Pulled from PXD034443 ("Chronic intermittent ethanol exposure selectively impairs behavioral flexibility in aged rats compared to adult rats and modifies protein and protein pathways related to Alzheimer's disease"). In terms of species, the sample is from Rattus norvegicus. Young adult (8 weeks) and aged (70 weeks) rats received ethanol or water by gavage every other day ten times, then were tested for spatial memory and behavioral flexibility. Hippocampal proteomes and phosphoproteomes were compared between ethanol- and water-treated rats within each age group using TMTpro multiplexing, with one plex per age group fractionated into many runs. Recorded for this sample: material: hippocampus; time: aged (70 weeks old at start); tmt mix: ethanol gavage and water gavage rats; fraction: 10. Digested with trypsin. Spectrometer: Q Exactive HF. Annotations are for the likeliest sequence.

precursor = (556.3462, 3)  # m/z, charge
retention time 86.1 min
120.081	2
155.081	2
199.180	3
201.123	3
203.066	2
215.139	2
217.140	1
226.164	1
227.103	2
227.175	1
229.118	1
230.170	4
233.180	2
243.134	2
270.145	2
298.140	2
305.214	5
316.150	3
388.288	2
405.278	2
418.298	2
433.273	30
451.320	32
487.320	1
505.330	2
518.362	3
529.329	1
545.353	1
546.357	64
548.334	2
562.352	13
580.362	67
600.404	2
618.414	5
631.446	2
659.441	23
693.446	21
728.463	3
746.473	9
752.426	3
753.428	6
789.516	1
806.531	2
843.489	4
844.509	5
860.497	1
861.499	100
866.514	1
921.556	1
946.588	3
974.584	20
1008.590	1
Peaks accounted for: 199.180: int. LL-CO | 201.123: int. LS | 203.066: int. SD | 215.139: int. IE-CO | 226.164: y1^2+ | 227.175: int. LL | 229.118: int. DL | 243.134: int. IE | 298.140: int. LSD-H2O | 305.214: intact tag | 316.150: int. LSD | 405.278: a1 | 433.273: b1 | 451.320: y1 | 518.362: a2 | 529.329: b2-NH3 | 546.357: b2 | 562.352: y2-H2O | 580.362: y2 | 631.446: a3 | 659.441: b3 | 693.446: y3 | 728.463: b4-H2O | 746.473: b4 | 806.531: y4 | 843.489: b5-H2O | 861.499: b5 | 921.556: y5 | 946.588: a6 | 974.584: b6 | 1008.590: y6
Assignment: [TMTpro]-QLLSDLIEK[TMTpro]
Confidence: near certain, 99%
Chemical formula: C63[13C]14H133N13[15N]4O22; Protein match: Plexin-A1 (Plxna1, A0A8I6AGW9); Protein positions: 1509-1517; Protein's organism: Rattus norvegicus; Residues whose order the peaks leave open: none